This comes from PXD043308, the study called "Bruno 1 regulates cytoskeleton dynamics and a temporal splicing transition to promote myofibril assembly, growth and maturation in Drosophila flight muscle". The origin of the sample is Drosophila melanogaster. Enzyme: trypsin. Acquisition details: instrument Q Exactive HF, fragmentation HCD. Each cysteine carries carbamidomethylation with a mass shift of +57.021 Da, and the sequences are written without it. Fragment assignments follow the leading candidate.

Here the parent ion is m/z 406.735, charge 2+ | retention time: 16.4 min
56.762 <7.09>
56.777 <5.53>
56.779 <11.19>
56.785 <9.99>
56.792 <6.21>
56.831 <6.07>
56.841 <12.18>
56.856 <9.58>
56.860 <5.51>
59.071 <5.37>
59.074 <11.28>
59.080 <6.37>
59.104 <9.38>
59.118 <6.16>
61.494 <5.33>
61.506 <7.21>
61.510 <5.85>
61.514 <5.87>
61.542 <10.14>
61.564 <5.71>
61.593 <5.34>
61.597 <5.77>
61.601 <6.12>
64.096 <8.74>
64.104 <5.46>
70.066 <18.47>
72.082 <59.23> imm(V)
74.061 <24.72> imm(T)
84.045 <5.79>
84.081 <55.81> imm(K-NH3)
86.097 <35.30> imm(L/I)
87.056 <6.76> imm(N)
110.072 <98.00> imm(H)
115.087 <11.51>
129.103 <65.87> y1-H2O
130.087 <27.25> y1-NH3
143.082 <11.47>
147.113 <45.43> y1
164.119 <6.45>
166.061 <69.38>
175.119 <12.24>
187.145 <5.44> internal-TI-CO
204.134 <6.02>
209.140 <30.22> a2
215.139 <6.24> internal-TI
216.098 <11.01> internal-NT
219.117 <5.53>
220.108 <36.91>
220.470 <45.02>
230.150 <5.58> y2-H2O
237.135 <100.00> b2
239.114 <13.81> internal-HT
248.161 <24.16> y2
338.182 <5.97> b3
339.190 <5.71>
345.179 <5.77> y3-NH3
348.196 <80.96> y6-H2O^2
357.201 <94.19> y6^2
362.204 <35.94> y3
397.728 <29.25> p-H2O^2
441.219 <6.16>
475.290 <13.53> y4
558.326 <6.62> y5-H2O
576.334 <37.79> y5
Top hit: VHTINTK (confidence 0.99)
Theoretical neutral mass: 811.4552 Da; Explained intensity: 69%; Bonds covered: 6 of 6; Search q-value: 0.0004; Species: Drosophila melanogaster; Observed mass: 811.455 Da